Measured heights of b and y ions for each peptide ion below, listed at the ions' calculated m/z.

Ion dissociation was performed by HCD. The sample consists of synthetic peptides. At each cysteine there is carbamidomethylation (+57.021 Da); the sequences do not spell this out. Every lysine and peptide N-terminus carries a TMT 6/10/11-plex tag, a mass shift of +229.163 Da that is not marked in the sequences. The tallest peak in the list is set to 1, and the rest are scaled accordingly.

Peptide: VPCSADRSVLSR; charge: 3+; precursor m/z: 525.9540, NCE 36
175.1190 0.39 [y1]
262.1510 0.06 [y2]
329.2386 0.61 [b1]
359.2219 0.56 [y6^2]
375.2350 0.11 [y3]
474.3035 0.11 [y4]
508.2632 0.11 [b7^2]
551.7793 0.11 [b8^2]
561.3355 0.28 [y5]
586.3220 0.11 [b3]
601.3135 0.22 [b9^2]
624.3117 1.00 [y11^2]
657.8555 0.22 [b10^2]
673.3541 0.11 [b4]
701.3715 0.22 [b11^2]
859.4181 0.17 [b6]

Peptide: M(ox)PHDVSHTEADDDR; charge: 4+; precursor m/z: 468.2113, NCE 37
175.1190 0.83 [y1]
290.1459 1.00 [y2]
306.1623 0.11 [b3^2]
320.1335 0.03 [y8^3]
350.5060 0.10 [b7^3]
363.6758 0.37 [b4^2]
377.2056 0.18 [b1]
384.1886 0.10 [b8^3]
405.1729 0.31 [y3]
413.2100 0.16 [b5^2]
427.2028 0.05 [b9^3]
456.7260 0.23 [b6^2]
479.6967 0.06 [y8^2]
520.1998 0.29 [y4]
523.2127 0.05 [y9^2]
591.2369 0.73 [y5]
630.2604 0.13 [y11^2]
720.2795 0.43 [y6]
726.3442 0.06 [b4]
821.3271 0.20 [y7]
825.4127 0.06 [b5]
912.4446 0.06 [b6]

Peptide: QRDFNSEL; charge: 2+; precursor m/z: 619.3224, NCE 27
132.1019 0.03 [y1]
261.1445 0.02 [y2]
348.1765 0.04 [y3]
358.2288 0.03 [b1]
388.7163 0.03 [b4^2]
445.7377 0.09 [b5^2]
489.2538 0.12 [b6^2]
514.3299 0.02 [b2]
553.7750 1.00 [b7^2]
609.2878 0.11 [y5]
629.3568 0.27 [b3]
880.4159 0.02 [y7]
890.4682 0.02 [b5]
977.5002 0.02 [b6]
1106.5428 0.02 [b7]

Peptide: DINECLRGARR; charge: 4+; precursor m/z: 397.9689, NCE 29
175.1190 0.38 [y1]
205.7981 0.02 [y5^3]
230.1430 0.08 [y4^2]
243.4928 0.04 [y6^3]
296.8363 0.46 [y7^3]
308.1935 0.02 [y5^2]
339.8505 0.12 [y8^3]
345.1971 1.00 [b1]
364.7355 0.15 [y6^2]
377.8648 0.10 [y9^3]
415.5595 0.16 [y10^3]
444.7509 0.37 [y7^2]
458.2812 0.72 [b2]
459.2786 0.16 [y4]
472.2523 0.22 [b10^3]
509.2722 0.41 [y8^2]
565.7949 0.02 [b7^2]
566.2936 0.37 [y9^2]
572.3242 0.29 [b3]
622.8356 0.07 [y10^2]
701.3668 0.15 [b4]

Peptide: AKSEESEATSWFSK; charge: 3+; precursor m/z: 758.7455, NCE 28
301.2073 0.04 [b1]
329.7362 0.04 [b2^2]
373.2523 0.05 [b3^2]
376.2757 0.29 [y1]
398.7314 0.06 [y4^2]
437.7736 0.21 [b4^2]
463.3078 0.87 [y2]
492.7712 0.02 [y6^2]
502.2949 0.33 [b5^2]
545.8109 0.16 [b6^2]
610.3762 1.00 [y3]
645.8507 0.86 [b8^2]
696.3746 0.98 [b9^2]
739.8906 1.00 [b10^2]
796.4555 0.45 [y4]
832.9302 0.30 [b11^2]
883.4875 0.43 [y5]
906.4644 0.24 [b12^2]
949.9805 0.10 [b13^2]
984.5352 0.19 [y6]
1003.5825 0.03 [b5]
1055.5723 0.13 [y7]
1219.6571 0.02 [b7]
1271.6470 0.04 [y9]
1290.6942 0.04 [b8]
1391.7418 0.03 [b9]

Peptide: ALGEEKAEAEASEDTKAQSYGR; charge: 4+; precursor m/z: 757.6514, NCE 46
175.1190 0.60 [y1]
232.1404 0.17 [y2]
301.2073 1.00 [b1]
395.2037 0.17 [y3]
414.2914 0.41 [b2]
471.3128 0.30 [b3]
482.2358 0.28 [y4]
519.7983 0.06 [y7^2]
543.8316 0.29 [b6^2]
570.3221 0.51 [y8^2]
579.3502 0.20 [b7^2]
600.3555 0.53 [b4]
610.2944 0.18 [y5]
627.8356 0.06 [y9^2]
643.8715 0.48 [b8^2]
679.3900 0.23 [b9^2]
681.3315 0.34 [y6]
729.3980 0.43 [b5]
735.8729 0.04 [y11^2]
743.9113 0.30 [b10^2]
771.3915 0.09 [y12^2]
779.4299 0.10 [b11^2]
783.0914 0.02 [b16^3]
822.9459 0.07 [b12^2]
835.9128 0.03 [y13^2]
871.4313 0.06 [y14^2]
878.4673 0.04 [b19^3]
887.4672 0.09 [b13^2]
909.7994 0.02 [y21^3]
935.9526 0.03 [y15^2]
944.9807 0.13 [b14^2]
951.8289 0.03 [b21^3]
995.5045 0.03 [b15^2]
1038.5894 0.04 [y7]
1139.6371 0.16 [y8]
1254.6639 0.04 [y9]
1383.7065 0.04 [y10]
1470.7386 0.05 [y11]
1541.7758 0.06 [y12]
1741.8555 0.04 [y14]

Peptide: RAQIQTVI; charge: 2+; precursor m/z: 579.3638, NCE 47
132.1019 0.19 [y1]
231.1703 0.19 [y2]
349.7292 0.32 [b4^2]
386.2713 0.29 [b1]
413.7585 1.00 [b5^2]
457.3084 0.42 [b2]
464.2823 0.25 [b6^2]
585.3670 0.55 [b3]
698.4510 0.30 [b4]

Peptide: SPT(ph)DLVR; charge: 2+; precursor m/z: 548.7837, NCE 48
175.1190 1.00 [y1]
274.1874 0.11 [y2]
317.2022 0.48 [b1]
387.2714 0.62 [y3]
502.2984 0.05 [y4]
710.2960 0.02 [b4]

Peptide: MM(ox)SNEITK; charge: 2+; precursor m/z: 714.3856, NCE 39
361.2107 1.00 [b1]
376.2757 0.95 [y1]
477.3234 0.88 [y2]
508.2461 0.11 [b2]
590.4075 0.47 [y3]
595.2781 0.03 [b3]
709.3210 0.06 [b4]
719.4501 0.18 [y4]
833.4930 0.25 [y5]
838.3636 0.12 [b5]
920.5250 0.27 [y6]
951.4477 0.04 [b6]
1052.4954 0.03 [b7]
1067.5604 0.02 [y7]